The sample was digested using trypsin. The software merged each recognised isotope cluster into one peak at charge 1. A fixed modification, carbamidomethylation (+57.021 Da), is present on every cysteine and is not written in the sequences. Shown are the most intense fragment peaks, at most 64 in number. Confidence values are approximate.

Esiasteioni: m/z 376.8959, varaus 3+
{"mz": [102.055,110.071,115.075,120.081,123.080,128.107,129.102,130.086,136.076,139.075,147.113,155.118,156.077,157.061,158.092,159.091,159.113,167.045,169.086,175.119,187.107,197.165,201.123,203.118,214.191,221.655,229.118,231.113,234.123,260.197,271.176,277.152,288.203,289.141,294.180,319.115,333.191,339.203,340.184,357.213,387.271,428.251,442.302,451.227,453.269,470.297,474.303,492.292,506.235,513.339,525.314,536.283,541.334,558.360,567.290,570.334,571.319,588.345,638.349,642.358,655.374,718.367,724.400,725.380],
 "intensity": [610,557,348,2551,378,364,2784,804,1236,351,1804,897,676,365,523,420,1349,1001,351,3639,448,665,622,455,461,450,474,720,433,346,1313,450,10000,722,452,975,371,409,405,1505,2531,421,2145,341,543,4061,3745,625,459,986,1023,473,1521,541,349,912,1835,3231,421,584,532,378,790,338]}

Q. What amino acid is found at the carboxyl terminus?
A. R = arginine.

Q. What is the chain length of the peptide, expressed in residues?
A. The peptide has 10 residues.

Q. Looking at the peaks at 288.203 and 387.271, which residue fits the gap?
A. The match is valine (V): gap 99.068, residue mass 99.068.

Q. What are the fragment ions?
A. y1 +R (175.119); y2 +L (288.203); y3 +V (387.271); y4 +S (474.303); y5 +N (588.345); b3 +KID (357.213); b4 +I (470.297); b5 +A (541.334); b6 +N (655.374); y1-NH3 (158.092); y5-H2O (570.334); y5-NH3 (571.319); y6-NH3 (642.358); b3-H2O (339.203); b3-NH3 (340.184); b4-NH3 (453.269); b6-NH3 (638.349); b7-H2O (724.400); b7-NH3 (725.380); a2 (214.191); a4 (442.302); a5 (513.339); SV-CO internal (159.113); SV internal (187.107); ID-CO internal (201.123); ID internal (229.118)

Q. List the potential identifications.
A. KIDIANSVLR (0.99)

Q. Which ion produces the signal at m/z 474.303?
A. That peak, m/z 474.303, is y4: the last 4 residues (SVLR), charge 1+.

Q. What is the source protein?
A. Nuclear matrix constituent protein 1-like protein isoform X1 (LOC104233303, A0A1U7X2D8, Nicotiana sylvestris), residues 284 to 293; the same sequence is also encoded elsewhere (other genes: 2).